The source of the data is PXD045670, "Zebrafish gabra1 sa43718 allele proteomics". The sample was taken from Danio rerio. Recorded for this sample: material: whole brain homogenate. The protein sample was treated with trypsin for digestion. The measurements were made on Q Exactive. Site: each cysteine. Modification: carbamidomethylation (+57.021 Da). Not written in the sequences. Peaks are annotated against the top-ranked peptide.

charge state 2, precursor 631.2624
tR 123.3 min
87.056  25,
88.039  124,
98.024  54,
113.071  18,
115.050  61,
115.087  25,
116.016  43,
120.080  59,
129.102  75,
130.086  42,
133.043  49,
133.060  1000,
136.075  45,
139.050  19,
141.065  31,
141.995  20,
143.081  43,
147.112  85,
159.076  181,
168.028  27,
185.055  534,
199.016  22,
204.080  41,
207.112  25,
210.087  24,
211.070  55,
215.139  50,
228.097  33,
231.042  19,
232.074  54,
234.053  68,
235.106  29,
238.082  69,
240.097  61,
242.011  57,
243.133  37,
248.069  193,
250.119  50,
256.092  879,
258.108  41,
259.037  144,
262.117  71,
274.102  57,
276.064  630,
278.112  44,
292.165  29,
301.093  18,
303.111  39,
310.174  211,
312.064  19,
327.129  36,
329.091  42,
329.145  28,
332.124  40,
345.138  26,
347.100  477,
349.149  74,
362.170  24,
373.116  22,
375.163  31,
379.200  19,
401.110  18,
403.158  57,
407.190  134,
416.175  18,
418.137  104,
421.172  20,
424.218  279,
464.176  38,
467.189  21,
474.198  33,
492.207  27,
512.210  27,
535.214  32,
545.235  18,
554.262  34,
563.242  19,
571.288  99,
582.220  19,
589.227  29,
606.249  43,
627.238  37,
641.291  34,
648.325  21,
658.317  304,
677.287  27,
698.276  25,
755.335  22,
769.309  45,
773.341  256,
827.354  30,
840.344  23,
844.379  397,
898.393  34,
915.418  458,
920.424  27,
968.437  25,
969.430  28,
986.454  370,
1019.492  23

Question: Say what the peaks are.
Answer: y1 at 147.112, y2 at 310.174, y3 at 424.218, y4 at 571.288, y5 at 658.317, y6 at 773.341, y7 at 844.379, y8 at 915.418, y9 at 986.454, b2 at 276.064, b3 at 347.100, b4 at 418.137, y1-18 at 129.102, y1-17 at 130.086, y2-18 at 292.165, y3-17 at 407.190, y4-17 at 554.262, y5-17 at 641.291, y6-18 at 755.335, y7-17 at 827.354, y8-17 at 898.393, y9-18 at 968.437, y9-17 at 969.430, b3-18 at 329.091, a1 at 88.039, a2 at 248.069, AA-28 internal at 115.087, AA internal at 143.081, CA-28 internal at 204.080, SF-28 internal at 207.112, CA internal at 232.074, SF internal at 235.106, NY-28 internal at 250.119, ADS-18 internal at 256.092, AAD internal at 258.108, FN internal at 262.117, ADS internal at 274.102, NY internal at 278.112, CAA internal at 303.111, AAAD internal at 329.145, AADS internal at 345.138, SFN internal at 349.149, ADSF internal at 421.172, DSFN internal at 464.176, SFNY internal at 512.210, immonium N at 87.056, immonium F at 120.080, immonium C(cam) at 133.043, immonium Y at 136.075

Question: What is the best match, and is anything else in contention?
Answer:
- DCAAADSFNYK, 99%

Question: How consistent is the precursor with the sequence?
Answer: From the calculated m/z, 631.2613, an error of +1.7 ppm follows.

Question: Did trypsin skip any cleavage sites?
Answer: No missed sites.

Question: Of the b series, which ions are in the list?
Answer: b2, b3 and b4.

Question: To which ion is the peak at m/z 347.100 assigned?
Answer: You are looking at b3 at m/z 347.100, which corresponds to the first 3 residues (DCA), charge 1+.